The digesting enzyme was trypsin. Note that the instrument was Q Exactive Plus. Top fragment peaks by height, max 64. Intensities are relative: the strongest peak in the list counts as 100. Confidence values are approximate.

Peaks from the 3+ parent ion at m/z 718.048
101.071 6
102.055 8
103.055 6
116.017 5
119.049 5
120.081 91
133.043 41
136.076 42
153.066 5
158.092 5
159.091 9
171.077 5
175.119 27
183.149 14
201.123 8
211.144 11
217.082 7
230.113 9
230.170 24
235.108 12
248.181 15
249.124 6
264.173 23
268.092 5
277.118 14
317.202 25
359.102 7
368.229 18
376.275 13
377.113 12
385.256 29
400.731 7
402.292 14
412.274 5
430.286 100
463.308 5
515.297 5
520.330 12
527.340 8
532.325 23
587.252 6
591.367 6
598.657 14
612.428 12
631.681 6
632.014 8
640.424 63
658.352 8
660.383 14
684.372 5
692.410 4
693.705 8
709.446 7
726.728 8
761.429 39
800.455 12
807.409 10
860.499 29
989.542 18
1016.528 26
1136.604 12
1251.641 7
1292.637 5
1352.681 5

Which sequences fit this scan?
(tmt)-SIPIC(cam)TDFEVTQFPLR (secure, 99%)

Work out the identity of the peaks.
430.286: b2, 120.081: imm(F), 640.424: b4, 133.043: imm(C(cam)), 761.429: y6, 860.499: y7, 385.256: y3, 175.119: y1, 1016.528: b7, 317.202: b1, 230.170: tag ion, 532.325: y4, 368.229: y3-NH3, 989.542: y8, 402.292: a2, 660.383: y5, 277.118: FE internal, 183.149: IP-CO internal, 800.455: b5, 377.113: C(cam)TD internal, 1136.604: y9, 612.428: a4, 211.144: IP internal, 230.113: TQ internal, 527.340: b3, 102.055: imm(E), 201.123: VT internal, 1251.641: y10, 359.102: C(cam)TD-H2O internal, 217.082: TD internal, 587.252: PIC(cam)TD internal, 101.071: imm(Q), 249.124: FE-CO internal, 412.274: b2-H2O, 1292.637: b9, 515.297: y4-NH3, 1352.681: y11, 158.092: y1-NH3

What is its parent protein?
SPARC (SPARCL1, A0A8P0PH25), residues 529 to 544.

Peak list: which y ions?
y1, y3, y4, y5, y6, y7, y8, y9, y10 and y11.

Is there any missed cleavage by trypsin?
Count: 0.